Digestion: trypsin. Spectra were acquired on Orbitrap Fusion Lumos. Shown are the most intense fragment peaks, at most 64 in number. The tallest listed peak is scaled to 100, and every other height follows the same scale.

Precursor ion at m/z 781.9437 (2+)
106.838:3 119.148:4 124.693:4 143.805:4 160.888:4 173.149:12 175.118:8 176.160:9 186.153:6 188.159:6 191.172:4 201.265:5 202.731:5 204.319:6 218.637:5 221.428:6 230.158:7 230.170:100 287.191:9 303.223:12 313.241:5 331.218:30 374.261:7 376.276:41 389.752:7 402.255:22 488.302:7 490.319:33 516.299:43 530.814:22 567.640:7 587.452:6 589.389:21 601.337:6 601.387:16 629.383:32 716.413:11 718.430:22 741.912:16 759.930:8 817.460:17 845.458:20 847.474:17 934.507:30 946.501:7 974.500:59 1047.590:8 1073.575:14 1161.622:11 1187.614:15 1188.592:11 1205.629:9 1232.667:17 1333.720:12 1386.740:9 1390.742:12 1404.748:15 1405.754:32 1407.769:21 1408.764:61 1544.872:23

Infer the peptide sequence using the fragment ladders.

Precursor at m/z 781.9437 and 2+, hence neutral mass 1561.873 Da.

y-ion series, C-terminus onward, starting at 19.018 (water plus a proton):
y1 376.276: +357.258 = K(+229.16)
y2 490.319: +114.043 = N
y3 589.389: +99.070 = V
y4 718.430: +129.041 = E
y5 847.474: +129.044 = E
y6 934.507: +87.033 = S
y7 1047.590: +113.083 = L/I
y9 1232.667: +185.077 = a mass that would fit A + N, or G + Q
The whole peptide (MH+) lies 330.21 above the last y ion, matching T with the terminal +229.16

Reading the b ions from the N-terminus, with a proton (1.007) as the start:
b1 331.218: +330.211 = T with the terminal +229.16
b2 402.255: +71.037 = A
b3 516.299: +114.044 = N
b4 629.383: +113.084 = L/I
b5 716.413: +87.030 = S
b6 845.458: +129.045 = E
b7 974.500: +129.042 = E
b8 1073.575: +99.075 = V
b9 1187.614: +114.039 = N
(MH+ - H2O) less the final b ion: 357.26 = K(+229.16)

It matches (+229.16)-TANLSEEVNK(+229.16), which is 1561.872 Da by calculation. The mass differences alone cannot distinguish L from I.

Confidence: 99%
Fragment annotation:
intact tag	230.170
a1	303.223
b1	331.218
a2	374.261
y1	376.276
b2	402.255
a3	488.302
y2	490.319
b3	516.299
y3	589.389
a4	601.387
b4	629.383
b5	716.413
y4	718.430
a6	817.460
b6	845.458
y5	847.474
y6	934.507
a7	946.501
b7	974.500
y7	1047.590
b8	1073.575
b9	1187.614
y9	1232.667